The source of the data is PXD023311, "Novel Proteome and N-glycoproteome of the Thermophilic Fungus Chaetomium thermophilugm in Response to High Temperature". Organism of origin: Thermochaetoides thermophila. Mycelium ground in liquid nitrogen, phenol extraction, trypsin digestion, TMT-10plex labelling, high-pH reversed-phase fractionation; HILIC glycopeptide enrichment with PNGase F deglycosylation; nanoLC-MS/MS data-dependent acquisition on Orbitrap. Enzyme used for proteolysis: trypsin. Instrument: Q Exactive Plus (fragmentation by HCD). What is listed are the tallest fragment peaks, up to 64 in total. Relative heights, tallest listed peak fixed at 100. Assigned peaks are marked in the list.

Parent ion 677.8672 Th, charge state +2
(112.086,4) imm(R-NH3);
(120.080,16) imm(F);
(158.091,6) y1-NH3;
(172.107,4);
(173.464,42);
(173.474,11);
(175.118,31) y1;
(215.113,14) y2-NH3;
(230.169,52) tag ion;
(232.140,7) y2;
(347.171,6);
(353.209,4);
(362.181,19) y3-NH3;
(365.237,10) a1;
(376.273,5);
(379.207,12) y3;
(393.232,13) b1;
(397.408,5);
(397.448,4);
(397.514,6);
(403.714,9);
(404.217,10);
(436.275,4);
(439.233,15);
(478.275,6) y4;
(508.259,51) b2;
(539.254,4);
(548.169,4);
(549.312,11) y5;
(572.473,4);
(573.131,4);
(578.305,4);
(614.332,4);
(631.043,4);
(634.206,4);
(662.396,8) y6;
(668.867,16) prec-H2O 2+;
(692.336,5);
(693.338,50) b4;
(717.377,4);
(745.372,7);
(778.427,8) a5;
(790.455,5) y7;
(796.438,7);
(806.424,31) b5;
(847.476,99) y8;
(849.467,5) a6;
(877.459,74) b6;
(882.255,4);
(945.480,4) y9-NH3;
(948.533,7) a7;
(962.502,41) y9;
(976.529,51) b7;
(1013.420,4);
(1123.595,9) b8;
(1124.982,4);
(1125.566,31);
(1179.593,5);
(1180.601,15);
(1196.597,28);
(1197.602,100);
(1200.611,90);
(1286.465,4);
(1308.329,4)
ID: (+229.16)-YDGQIAVFGR 0.99
Modified residues: a TMT 6/10/11-plex tag on the N-terminus
Error: -3.4 ppm
Intensity explained: 58%
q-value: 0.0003
Order not fixed by the main ion series: none